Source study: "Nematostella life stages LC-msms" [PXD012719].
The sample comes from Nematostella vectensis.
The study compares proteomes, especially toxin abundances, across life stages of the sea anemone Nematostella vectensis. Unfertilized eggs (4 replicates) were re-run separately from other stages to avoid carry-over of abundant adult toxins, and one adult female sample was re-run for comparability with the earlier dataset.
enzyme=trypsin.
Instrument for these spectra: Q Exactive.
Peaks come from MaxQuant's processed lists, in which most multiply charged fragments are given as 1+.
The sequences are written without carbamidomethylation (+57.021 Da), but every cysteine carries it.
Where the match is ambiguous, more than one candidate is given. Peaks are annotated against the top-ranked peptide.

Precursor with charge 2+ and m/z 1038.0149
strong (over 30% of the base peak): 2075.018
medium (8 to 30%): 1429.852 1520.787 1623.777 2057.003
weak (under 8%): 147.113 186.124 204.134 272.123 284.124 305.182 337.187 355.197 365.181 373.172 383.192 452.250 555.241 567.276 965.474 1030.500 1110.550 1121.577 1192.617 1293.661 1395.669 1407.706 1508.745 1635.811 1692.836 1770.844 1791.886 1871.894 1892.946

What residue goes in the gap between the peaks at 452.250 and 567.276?
Between the peaks lies a gap of 115.026, matching aspartate (D), for which the residue mass is 115.027.

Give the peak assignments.
147.113 = y1, 186.124 = y2-H2O, 204.134 = y2, 272.123 = VGD internal, 284.124 = b3, 305.182 = y3, 355.197 = a4, 365.181 = b4-H2O, 373.172 = TVGD internal, 383.192 = b4, 452.250 = y4, 555.241 = b6, 567.276 = y5, 965.474 = y9, 1110.550 = b11, 1121.577 = y10, 1192.617 = y11, 1293.661 = y12, 1395.669 = b14, 1407.706 = y13, 1508.745 = b15, 1520.787 = y14, 1623.777 = b16, 1635.811 = y15, 1692.836 = y16, 1770.844 = b17, 1871.894 = b18, 1892.946 = y18, 2075.018 = parent

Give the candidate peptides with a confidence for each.
[-17.0265]-QATVGDINTARPGMLDFTGK, probability 99%

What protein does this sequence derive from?
ACB domain-containing protein (NEMVEDRAFT_v1g81002, A7RG39), residues 29 to 48.

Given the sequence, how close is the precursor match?
The theoretical m/z is 1038.0149, which gives an error of 0.0 ppm.